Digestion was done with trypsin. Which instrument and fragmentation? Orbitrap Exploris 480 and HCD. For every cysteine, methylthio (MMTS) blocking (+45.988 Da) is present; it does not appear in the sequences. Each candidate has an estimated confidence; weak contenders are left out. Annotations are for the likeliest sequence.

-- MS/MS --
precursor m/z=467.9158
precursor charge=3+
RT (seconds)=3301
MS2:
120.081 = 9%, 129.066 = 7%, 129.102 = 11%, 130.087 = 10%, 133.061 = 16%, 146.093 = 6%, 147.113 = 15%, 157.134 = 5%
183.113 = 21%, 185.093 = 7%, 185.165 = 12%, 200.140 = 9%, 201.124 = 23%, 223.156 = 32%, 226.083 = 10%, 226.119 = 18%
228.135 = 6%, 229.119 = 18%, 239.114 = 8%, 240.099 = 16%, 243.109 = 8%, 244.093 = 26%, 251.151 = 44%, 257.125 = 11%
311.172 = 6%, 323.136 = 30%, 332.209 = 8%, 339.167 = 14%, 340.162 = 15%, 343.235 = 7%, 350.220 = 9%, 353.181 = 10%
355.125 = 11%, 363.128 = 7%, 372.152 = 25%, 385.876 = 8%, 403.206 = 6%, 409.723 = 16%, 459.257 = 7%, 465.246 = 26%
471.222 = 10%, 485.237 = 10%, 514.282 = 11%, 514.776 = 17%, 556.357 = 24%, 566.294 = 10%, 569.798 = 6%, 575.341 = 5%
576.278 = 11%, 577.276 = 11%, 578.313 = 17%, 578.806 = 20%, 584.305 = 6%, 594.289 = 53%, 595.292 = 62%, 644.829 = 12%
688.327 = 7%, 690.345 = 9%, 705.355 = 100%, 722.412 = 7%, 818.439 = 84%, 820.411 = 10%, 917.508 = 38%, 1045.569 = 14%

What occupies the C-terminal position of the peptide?
Lysine, K.

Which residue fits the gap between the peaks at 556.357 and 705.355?
Here the gap is 148.998, a match for cysteine (C) with methylthio (MMTS) blocking with its residue mass of 148.997.

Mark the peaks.
147.113 = y1, 343.235 = y3, 556.357 = y5, 705.355 = y6, 353.181 = y6^2, 818.439 = y7, 409.723 = y7^2, 917.508 = y8, 459.257 = y8^2, 1045.569 = y9, 644.829 = y11^2, 229.119 = b2, 485.237 = b4, 584.305 = b5, 129.102 = y1-18, 130.087 = y1-17, 688.327 = y6-17, 514.776 = y9-17^2, 578.806 = y10-17^2, 339.167 = b3-18, 566.294 = b5-18, 201.124 = a2, 200.140 = internal QV-28, 228.135 = internal QV, 244.093 = internal DQ, 257.125 = internal QQ, 363.128 = internal CGR, 372.152 = internal DQQ, 471.222 = internal DQQV

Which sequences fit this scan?
LDQQVICGRPVK
Confidence: confident, 99%

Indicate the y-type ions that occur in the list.
y1, y3, y5, y6, y7, y8, y9 and y11.

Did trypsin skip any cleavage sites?
Missed sites: 0.

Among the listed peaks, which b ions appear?
b2, b4 and b5.

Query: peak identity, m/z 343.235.
m/z: 343.235 | Ion: y3 | Description: the last 3 residues (PVK), charge 1+